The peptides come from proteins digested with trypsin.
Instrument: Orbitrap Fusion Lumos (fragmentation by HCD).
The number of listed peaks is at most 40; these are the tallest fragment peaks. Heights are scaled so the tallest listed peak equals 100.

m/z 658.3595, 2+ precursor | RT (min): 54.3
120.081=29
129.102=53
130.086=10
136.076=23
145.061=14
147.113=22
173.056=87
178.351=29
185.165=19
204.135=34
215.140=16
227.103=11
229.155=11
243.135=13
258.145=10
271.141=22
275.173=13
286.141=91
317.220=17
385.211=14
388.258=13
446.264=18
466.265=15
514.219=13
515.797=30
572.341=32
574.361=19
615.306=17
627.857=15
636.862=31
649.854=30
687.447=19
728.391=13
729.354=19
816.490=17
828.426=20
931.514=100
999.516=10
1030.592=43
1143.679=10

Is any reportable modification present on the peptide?
Yes. Mods: carbamylation on the N-terminus.

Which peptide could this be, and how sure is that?
1. (+43.01)-ELVDELKEIGK (prob. 90%)

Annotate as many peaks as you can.
931.51 [y8+], 286.14 [b2+], 173.06 [b1+], 129.10 [y1-H2O+], 1030.59 [y9+], 204.14 [y2+], 572.34 [y10++], 515.80 [y9++], 649.85 [precursor-NH3++], 147.11 [y1+], 574.36 [y5+], 687.45 [y6+], 446.26 [y4+], 816.49 [y7+], 317.22 [y3+], 215.14 [int(EL-CO)], 466.27 [y8++], 385.21 [b3+], 145.06 [a1+], 243.14 [int(EL)], 130.09 [y1-NH3+], 999.52 [b8+], 258.15 [a2+], 1143.68 [y10+]

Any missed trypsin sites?
Number missed: 1, directly after K7.